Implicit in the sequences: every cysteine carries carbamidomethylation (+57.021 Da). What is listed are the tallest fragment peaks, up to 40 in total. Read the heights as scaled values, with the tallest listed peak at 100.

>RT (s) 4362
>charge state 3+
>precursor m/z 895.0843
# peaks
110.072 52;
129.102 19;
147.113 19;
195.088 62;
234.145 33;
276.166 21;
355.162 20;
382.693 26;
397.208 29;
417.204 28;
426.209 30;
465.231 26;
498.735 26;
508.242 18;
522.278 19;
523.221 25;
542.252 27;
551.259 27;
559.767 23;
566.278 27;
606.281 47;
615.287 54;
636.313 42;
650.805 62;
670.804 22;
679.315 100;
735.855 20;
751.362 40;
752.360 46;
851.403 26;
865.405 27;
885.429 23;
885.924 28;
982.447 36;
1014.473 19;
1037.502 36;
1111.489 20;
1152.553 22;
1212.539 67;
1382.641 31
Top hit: RVEHNQSYSQAGITETEWTSGSSK selected as M+1
Estimated confidence: 0.90
Other possibilities: none found
Molecular formula: C112H172N34O43
Organism: Homo sapiens
Observed mass: 2682.231 Da (M+1 peak)
Assignments: y1 at 147.113 | y2 at 234.145 | y5 at 465.231 | y6 at 566.278 | y7 at 752.360 | y9 at 982.447 | y10 at 1111.489 | y11 at 1212.539 | y13 at 1382.641 | b4 at 522.278 | b6^2 at 382.693 | b7^2 at 426.209 | b8 at 1014.473 | b9^2 at 551.259 | b10^2 at 615.287 | b11^2 at 650.805 | b12^2 at 679.315 | b13^2 at 735.855 | y1-H2O at 129.102 | b7-H2O^2 at 417.204 | b8-H2O^2 at 498.735 | b9-H2O^2 at 542.252 | b10-H2O^2 at 606.281 | b12-NH3^2 at 670.804 | Imm-H at 110.072

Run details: Organism: Homo sapiens. Sample details: strain: primary erythroid progenitor (CFU-E) cells; material: whole cell lysate; clinical group: healthy donor; treatment: unstimulated, growth factor deprived; method: label-free LC-MS/MS, Q Exactive. Peptides were generated by digestion with trypsin. Peptide fragmentation: HCD.